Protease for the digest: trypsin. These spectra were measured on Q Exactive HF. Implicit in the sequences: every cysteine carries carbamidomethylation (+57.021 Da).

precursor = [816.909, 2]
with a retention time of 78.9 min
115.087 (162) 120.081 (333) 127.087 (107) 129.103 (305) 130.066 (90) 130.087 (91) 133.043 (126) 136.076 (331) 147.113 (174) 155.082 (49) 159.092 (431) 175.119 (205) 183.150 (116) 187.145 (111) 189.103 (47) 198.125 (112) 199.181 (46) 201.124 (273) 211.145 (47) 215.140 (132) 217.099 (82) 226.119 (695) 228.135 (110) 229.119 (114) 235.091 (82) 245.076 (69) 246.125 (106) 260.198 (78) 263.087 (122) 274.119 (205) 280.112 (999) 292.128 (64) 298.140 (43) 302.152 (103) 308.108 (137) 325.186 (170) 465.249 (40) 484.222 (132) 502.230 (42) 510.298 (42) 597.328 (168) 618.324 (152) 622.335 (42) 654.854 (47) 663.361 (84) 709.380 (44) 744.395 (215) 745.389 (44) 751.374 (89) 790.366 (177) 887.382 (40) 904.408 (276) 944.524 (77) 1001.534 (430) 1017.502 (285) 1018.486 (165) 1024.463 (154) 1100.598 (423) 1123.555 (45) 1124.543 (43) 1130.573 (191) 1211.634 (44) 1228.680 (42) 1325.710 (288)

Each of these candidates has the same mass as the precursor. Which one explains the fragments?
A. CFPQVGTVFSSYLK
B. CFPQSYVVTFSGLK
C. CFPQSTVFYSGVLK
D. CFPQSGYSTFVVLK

A
The b and y ion matches total 13 for A, 7 for B, 7 for C and 7 for D.

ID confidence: 0.99
Peak assignments: 120.081 is imm(F), 129.103 is y_1-H2O, 130.087 is y_1-NH3, 133.043 is a_1, 136.076 is imm(Y), 147.113 is y_1, 198.125 is int PQ-CO, 201.124 is int TV, 226.119 is int PQ, 228.135 is int QV, 260.198 is y_2, 280.112 is a_2, 308.108 is b_2, 325.186 is int PQV, 510.298 is y_4, 597.328 is y_5, 654.854 is y_12-NH3++, 663.361 is y_12++, 744.395 is y_6, 790.366 is b_7, 944.524 is y_8, 1001.534 is y_9, 1018.486 is b_9-H2O, 1100.598 is y_10, 1211.634 is y_11-NH3, 1228.680 is y_11, 1325.710 is y_12